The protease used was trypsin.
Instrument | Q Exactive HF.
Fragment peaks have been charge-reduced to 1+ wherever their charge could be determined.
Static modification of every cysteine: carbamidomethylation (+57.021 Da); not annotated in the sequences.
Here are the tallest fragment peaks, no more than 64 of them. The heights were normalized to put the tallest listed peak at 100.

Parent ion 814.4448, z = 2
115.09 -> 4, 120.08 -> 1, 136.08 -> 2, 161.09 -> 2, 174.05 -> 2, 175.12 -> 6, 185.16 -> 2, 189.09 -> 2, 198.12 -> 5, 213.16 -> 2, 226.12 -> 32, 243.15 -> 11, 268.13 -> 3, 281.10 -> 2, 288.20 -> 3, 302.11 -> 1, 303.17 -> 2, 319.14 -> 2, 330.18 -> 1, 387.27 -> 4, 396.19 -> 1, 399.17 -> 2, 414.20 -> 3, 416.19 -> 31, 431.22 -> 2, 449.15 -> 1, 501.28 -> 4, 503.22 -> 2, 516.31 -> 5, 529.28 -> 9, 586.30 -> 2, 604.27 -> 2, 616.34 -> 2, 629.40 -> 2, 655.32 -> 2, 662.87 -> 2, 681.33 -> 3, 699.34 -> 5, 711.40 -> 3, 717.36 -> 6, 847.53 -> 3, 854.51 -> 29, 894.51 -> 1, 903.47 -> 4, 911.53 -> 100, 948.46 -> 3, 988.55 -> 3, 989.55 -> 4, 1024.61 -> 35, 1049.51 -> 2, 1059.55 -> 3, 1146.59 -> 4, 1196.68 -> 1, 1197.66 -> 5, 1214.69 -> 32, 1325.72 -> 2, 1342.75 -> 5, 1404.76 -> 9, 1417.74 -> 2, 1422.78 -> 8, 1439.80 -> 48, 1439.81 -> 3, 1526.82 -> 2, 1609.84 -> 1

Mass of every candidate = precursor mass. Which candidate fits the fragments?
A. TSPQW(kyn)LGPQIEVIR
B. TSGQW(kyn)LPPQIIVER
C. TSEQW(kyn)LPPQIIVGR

The answer is TSPQW(kyn)LGPQIEVIR, option A.

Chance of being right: 90%
Identified fragments: y1 = 175.12, y2 = 288.20, y3 = 387.27, y4 = 516.31, y5 = 629.40, y7 = 854.51, y8 = 911.53, y9 = 1024.61, y10 = 1214.69, y11 = 1342.75, y12 = 1439.80, b2 = 189.09, b4 = 414.20, b5 = 604.27, b6 = 717.36, y8-NH3 = 894.51, y10-H2O = 1196.68, y10-NH3 = 1197.66, y11-NH3 = 1325.72, y11-H2O²⁺ = 662.87, y12-NH3 = 1422.78, y12-H2O²⁺ = 711.40, b3-H2O = 268.13, b4-H2O = 396.19, b6-H2O = 699.34, a2 = 161.09, internal VI-CO = 185.16, internal PQ-CO = 198.12, internal VI = 213.16, internal PQ = 226.12, internal QW(kyn) = 319.14, internal PQW(kyn) = 416.19, internal SPQW(kyn) = 503.22, internal PQW(kyn)L = 529.28, internal PQW(kyn)LG = 586.30